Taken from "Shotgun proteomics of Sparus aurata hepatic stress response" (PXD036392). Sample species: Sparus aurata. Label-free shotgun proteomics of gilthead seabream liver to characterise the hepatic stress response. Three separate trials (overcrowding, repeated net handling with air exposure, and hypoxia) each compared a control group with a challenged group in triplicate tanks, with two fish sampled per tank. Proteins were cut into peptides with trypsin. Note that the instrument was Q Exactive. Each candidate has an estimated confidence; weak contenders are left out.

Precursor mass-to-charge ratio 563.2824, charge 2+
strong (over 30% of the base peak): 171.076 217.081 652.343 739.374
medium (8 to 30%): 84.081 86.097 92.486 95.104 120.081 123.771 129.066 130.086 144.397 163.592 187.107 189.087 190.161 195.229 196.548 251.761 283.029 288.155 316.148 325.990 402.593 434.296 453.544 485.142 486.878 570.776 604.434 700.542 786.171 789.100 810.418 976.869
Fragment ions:
- immonium K-NH3, 84.081
- immonium F, 120.081
- y1-NH3+, 130.086
- a2+, 189.087
- b2+, 217.081
- a3+, 288.155
- b3+, 316.148
- y6+, 652.343
- y7+, 739.374
- y8+, 810.418
Shortlist: {"TDVASPFGGFK": "90%"}
PTMs: none | Elemental formula: C52H76N12O16 | Calculated monoisotopic mass: 1124.5502 Da | Share of listed intensity explained: 43% | Neutral mass: 1124.550 Da | Stretches of unproven order: T1-D2, P6-K11